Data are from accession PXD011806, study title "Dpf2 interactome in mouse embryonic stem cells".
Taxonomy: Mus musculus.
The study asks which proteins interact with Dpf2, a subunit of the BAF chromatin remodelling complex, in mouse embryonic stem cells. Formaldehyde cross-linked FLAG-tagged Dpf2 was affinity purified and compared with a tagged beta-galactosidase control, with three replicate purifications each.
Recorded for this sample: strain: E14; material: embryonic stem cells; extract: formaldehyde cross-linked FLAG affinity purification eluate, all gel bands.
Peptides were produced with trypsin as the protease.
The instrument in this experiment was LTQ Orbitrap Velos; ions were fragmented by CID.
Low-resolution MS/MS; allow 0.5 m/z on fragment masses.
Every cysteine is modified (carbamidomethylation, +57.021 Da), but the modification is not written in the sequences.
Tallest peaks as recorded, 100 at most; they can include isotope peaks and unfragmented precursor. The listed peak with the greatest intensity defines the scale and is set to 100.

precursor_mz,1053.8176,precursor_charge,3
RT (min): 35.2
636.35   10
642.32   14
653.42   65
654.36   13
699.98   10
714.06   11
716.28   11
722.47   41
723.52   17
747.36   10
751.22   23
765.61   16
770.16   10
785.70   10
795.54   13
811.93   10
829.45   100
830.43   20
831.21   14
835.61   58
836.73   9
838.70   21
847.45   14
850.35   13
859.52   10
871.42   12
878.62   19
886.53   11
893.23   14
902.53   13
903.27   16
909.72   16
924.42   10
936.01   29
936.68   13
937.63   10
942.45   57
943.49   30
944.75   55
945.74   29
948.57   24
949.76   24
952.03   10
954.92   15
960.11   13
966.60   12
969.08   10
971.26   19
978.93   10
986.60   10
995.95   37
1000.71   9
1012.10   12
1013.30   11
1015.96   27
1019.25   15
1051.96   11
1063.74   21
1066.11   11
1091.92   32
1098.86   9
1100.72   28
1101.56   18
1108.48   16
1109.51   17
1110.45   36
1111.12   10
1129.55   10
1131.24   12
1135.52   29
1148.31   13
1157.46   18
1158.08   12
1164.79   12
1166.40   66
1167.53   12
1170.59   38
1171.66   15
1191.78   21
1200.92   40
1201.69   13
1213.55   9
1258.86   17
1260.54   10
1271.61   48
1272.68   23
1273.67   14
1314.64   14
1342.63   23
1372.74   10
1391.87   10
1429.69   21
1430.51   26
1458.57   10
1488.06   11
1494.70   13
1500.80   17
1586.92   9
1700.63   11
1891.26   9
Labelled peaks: 636.35 is y10^2, 642.32 is b6, 722.47 is y12^2 or b7-17, 829.45 is y6, 909.72 is b18^2, 924.42 is y7-18, 942.45 is y7, 943.49 is y7 iso1, 944.75 is b19^2, 966.60 is b9, 995.95 is b20^2, 1015.96 is y19^2, 1100.72 is b22-18^2, 1109.51 is b22^2, 1129.55 is b10, 1166.40 is b23^2, 1170.59 is y9, 1171.66 is y9 iso1, 1271.61 is y10, 1272.68 is y10 iso1, 1342.63 is y11, 1429.69 is b14 or y26^2, 1500.80 is b15
Assignment: SVDPSRPVQYEGGGADTTATDIICP[Oxidation]M[Oxidation]YAR
Posterior probability: 70%
Also possible: none found
Precursor neutral mass: 3158.431 Da